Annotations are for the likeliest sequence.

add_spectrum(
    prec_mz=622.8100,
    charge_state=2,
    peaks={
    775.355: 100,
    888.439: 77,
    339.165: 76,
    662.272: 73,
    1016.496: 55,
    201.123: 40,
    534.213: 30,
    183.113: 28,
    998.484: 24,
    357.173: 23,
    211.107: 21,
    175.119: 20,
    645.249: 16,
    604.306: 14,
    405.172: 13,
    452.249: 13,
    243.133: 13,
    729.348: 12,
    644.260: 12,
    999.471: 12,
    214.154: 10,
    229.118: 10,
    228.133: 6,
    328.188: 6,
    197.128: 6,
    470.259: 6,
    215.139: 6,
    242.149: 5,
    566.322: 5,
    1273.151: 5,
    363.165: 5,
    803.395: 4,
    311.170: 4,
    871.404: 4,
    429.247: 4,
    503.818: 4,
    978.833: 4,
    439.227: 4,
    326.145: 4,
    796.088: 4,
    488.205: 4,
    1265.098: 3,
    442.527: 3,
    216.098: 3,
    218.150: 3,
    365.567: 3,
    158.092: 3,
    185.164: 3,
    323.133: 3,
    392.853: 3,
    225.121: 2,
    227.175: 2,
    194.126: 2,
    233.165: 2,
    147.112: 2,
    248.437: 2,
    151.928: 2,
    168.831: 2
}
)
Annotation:
ion	m/z
y1	175.119
y3	405.172
y4	534.213
y5	662.272
y6	775.355
y7	888.439
y8	1016.496
b2	229.118
b3	357.173
b4	470.259
y1-NH3	158.092
y5-H2O	644.260
y5-NH3	645.249
y7-NH3	871.404
y8-H2O	998.484
y8-NH3	999.471
b2-H2O	211.107
b3-H2O	339.165
b4-H2O	452.249
b5-NH3	566.322
a2	201.123
int QL-CO	214.154
int LL	227.175
int VQ	228.133
int QL	242.149
Best match: EVQLLQES[Formyl]DR
Est. probability: 0.90
PTMs: formylation on S8 | Chemical formula: C51H85N15O21 | Error: +0.8 ppm | Species: Homo sapiens | Observed mass: 1243.605 Da | Order not shown by the fragments: E1-V2, S8-D9

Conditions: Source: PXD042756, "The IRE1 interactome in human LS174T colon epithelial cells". The specimen is from Homo sapiens. Affinity purification mass spectrometry in LS174T colon epithelial cells compared interaction partners of FLAG-tagged IRE1beta and IRE1alpha against empty-vector control cells. Transgene expression was induced with doxycycline, with three pulldown repeats per condition. Recorded for this sample: strain: LS174T; material: colon epithelial cell line. Protein digestion was performed with trypsin. MS/MS acquired on Q Exactive. These are deconvoluted peaks, so an ion of higher charge, the precursor included, can appear at its 1+ m/z.